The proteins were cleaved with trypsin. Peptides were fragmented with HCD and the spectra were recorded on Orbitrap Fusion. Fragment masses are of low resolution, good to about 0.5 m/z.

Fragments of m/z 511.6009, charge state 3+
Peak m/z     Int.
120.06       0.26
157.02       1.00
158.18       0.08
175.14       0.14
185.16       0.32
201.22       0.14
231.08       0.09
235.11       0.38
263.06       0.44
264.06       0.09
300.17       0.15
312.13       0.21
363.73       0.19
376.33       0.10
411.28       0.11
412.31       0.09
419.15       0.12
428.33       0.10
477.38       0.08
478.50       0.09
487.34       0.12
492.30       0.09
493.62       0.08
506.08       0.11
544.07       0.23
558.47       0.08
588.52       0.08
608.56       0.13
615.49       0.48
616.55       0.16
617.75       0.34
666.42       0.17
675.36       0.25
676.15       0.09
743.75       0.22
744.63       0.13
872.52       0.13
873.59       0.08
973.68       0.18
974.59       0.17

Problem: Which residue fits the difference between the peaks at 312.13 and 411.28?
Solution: The residue mass of valine (V) is 99.07, which matches the gap of 99.15.

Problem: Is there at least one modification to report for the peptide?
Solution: Negative.

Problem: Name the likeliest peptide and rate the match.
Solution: ALDFLTEQGFVHR
Estimated probability: 0.99

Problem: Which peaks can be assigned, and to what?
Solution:
mz,ion
120.06,immonium F
175.14,y1+
185.16,b2+
300.17,b3+
312.13,y2+
411.28,y3+
487.34,y8++
544.07,y9++
558.47,y4+
615.49,y5+
616.55,y5+ isotope
617.75,y10++
872.52,y7+
873.59,y7+ isotope